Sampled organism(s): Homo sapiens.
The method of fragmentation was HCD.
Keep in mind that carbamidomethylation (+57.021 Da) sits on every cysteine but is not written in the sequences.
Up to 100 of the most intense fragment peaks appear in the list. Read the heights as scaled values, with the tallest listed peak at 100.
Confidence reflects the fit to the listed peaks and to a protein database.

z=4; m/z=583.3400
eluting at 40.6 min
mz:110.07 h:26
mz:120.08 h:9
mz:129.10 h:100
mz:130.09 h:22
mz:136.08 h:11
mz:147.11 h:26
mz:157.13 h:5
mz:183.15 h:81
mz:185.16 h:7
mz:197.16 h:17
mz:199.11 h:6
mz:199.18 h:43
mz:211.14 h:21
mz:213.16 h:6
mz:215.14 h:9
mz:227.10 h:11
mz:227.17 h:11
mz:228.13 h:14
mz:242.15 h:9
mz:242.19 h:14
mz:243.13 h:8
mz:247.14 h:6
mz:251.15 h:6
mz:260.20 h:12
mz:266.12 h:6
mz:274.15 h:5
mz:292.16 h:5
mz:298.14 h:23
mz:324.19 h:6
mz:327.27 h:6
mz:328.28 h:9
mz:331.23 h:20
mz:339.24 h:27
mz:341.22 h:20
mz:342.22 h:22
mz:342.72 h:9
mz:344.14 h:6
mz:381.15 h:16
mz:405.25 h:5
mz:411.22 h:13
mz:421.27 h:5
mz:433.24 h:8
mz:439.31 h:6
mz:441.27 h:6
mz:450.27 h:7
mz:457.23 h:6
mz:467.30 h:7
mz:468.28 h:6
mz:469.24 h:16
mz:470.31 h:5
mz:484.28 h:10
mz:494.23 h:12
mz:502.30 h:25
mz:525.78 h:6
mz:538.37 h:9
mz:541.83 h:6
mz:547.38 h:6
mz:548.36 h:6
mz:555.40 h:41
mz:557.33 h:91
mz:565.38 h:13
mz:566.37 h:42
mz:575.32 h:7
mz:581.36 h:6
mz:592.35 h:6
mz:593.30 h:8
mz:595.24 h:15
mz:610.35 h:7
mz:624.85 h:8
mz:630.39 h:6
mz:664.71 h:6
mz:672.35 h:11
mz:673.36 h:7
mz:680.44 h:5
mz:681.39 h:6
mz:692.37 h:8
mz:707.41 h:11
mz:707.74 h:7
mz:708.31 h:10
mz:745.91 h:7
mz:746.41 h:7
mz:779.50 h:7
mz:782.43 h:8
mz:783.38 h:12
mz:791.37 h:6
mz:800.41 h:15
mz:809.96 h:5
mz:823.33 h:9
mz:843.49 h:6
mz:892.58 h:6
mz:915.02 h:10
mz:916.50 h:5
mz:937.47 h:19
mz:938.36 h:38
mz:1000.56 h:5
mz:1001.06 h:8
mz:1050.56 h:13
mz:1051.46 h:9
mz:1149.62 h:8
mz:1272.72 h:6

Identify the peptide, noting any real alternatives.
PIKYPLKEIVVIHQDPEALK [0.99]

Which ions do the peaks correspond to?
y1-H2O: 129.10
y5: 557.33
a2: 183.15
b3: 339.24
y1: 147.11
H immonium: 110.07
b4: 502.30
int. PEA: 298.14
y1-NH3: 130.09
b2: 211.14
y3: 331.23
y8: 937.47
y8^2+: 469.24
int. HQD: 381.15
y7: 800.41
y2-H2O: 242.19
int. PEAL: 411.22
y9: 1050.56
y7-NH3: 783.38
y2: 260.20
int. IHQD: 494.23
int. PE: 227.10
y6: 672.35
Y immonium: 136.08
y18^3+: 707.41
y16^2+: 915.02
b4-H2O: 484.28
int. EI-CO: 215.14
b17^2+ isotope: 1001.06
y11^2+: 624.85
y10: 1149.62
int. EI: 243.13
y16^3+: 610.35
y13^2+ isotope: 746.41
y10^2+: 575.32
y13^2+: 745.91
int. IV-CO: 185.16
int. IV: 213.16
y9^2+: 525.78
y17^3+: 664.71
int. PLKE: 468.28
b9^2+: 541.83
int. PLKEI: 581.36
int. EIVV: 441.27
y12^2+: 681.39
int. HQ: 266.12
int. IH: 251.15
int. PE-CO: 199.11
b17^2+: 1000.56
y14^2+: 809.96
int. IKY: 405.25
int. KY: 292.16

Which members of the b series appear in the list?
b2, b3, b4, b9 and b17.

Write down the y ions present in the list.
y1, y2, y3, y5, y6, y7, y8, y9, y10, y11, y12, y13, y14, y16, y17 and y18.

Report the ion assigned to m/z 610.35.
The peak at m/z 610.35 is assigned to y16^3+, which represents the last 16 residues (PLKEIVVIHQDPEALK), charge 3+.

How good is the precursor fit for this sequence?
The computed m/z is 583.3425; the error is therefore -4.3 ppm.